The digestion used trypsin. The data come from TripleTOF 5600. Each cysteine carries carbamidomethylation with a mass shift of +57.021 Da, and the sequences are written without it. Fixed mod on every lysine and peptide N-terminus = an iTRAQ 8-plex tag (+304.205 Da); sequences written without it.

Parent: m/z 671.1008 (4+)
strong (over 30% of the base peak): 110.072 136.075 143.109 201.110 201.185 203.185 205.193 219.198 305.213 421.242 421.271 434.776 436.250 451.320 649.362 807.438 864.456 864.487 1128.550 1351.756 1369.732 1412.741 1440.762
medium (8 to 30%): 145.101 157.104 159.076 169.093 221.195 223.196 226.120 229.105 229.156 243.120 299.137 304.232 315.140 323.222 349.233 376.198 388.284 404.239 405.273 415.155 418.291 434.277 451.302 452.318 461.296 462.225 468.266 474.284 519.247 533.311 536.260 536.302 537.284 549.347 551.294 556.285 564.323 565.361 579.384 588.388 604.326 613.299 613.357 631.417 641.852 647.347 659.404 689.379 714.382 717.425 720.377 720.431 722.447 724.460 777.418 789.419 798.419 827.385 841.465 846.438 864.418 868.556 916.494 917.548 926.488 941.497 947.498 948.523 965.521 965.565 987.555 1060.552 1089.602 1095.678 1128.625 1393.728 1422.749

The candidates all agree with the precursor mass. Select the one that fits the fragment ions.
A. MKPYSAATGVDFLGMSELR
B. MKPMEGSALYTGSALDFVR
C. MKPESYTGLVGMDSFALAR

The answer is B.

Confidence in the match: 0.90
Peaks accounted for: 136.08 = imm. Y, 305.21 = intact tag, 434.78 = b2++, 436.25 = b1, 519.25 = y4-NH3, 556.29 = y10-NH3++, 613.36 = b5++, 641.85 = b6++, 649.36 = y5, 777.42 = b9++, 789.42 = y7-H2O, 807.44 = y7, 846.44 = y8-H2O, 864.46 = y8, 868.56 = b2, 947.50 = y9-H2O, 965.52 = y9, 1128.55 = y10, 1351.76 = b7-H2O, 1369.73 = b7, 1422.75 = b8-H2O, 1440.76 = b8